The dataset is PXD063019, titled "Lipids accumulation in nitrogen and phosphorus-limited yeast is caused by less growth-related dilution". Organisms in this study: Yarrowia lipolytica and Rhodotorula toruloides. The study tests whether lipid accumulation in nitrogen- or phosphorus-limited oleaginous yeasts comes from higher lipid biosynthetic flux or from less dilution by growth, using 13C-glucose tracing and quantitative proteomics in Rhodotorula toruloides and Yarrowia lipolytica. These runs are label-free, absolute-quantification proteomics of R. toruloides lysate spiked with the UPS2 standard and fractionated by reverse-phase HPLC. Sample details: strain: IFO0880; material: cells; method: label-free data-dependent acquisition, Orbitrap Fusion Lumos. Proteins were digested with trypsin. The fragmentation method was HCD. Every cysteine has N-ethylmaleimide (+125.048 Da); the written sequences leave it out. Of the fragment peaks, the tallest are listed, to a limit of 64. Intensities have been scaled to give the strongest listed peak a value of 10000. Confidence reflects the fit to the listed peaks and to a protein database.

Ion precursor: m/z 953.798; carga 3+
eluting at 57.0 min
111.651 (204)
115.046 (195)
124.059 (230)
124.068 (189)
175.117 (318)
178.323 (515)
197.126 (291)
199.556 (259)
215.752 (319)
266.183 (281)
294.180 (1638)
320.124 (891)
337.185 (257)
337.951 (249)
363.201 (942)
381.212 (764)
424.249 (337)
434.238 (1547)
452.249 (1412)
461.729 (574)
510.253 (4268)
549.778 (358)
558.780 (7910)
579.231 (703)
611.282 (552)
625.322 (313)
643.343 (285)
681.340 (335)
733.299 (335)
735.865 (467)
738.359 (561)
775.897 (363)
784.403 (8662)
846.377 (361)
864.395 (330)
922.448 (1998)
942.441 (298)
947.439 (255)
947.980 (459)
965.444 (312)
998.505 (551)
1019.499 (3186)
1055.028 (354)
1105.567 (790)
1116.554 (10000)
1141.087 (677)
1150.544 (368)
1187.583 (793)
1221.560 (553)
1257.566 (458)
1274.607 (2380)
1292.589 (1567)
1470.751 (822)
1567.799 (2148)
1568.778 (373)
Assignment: FGDMQATLTGQAAPPVSAPPPSGPSGQHR [very high, 99%]
Chemical formula: C123H191N37O40S; Calculated monoisotopic mass: 2858.3770 Da; Bonds covered: 17 of 28; Source protein: DIS3-like exonuclease 2 (FGENESH: predicted gene_11.273, A0A0K3CRX3); Residues: 338-366; Species: Rhodotorula toruloides; Order not shown by the fragments: F1-D3, M4-Q5, G10-A12, P15-V16, P21-S22, P24-H28
Ion assignments:
111.651 (204) none
115.046 (195) none
124.059 (230) none
124.068 (189) none
175.117 (318) y1
178.323 (515) none
197.126 (291) none
199.556 (259) none
215.752 (319) none
266.183 (281) none
294.180 (1638) int PPV
320.124 (891) b3
337.185 (257) int AAPP
337.951 (249) none
363.201 (942) int APPP
381.212 (764) int PPVS
424.249 (337) none
434.238 (1547) none
452.249 (1412) int PPVSA
461.729 (574) y9²⁺
510.253 (4268) y10²⁺
549.778 (358) y11-H2O²⁺
558.780 (7910) y11²⁺
579.231 (703) b5
611.282 (552) none
625.322 (313) none
643.343 (285) none
681.340 (335) y6
733.299 (335) b7-H2O
735.865 (467) y15²⁺
738.359 (561) y7
775.897 (363) y16-NH3²⁺
784.403 (8662) y16²⁺
846.377 (361) b8-H2O
864.395 (330) b8
922.448 (1998) y9
942.441 (298) none
947.439 (255) b9-H2O
947.980 (459) y20²⁺
965.444 (312) b9
998.505 (551) y21²⁺
1019.499 (3186) y10
1055.028 (354) y22²⁺
1105.567 (790) y23²⁺
1116.554 (10000) y11
1141.087 (677) y24²⁺
1150.544 (368) none
1187.583 (793) y12
1221.560 (553) b12
1257.566 (458) none
1274.607 (2380) y13
1292.589 (1567) b13
1470.751 (822) y15
1567.799 (2148) y16
1568.778 (373) none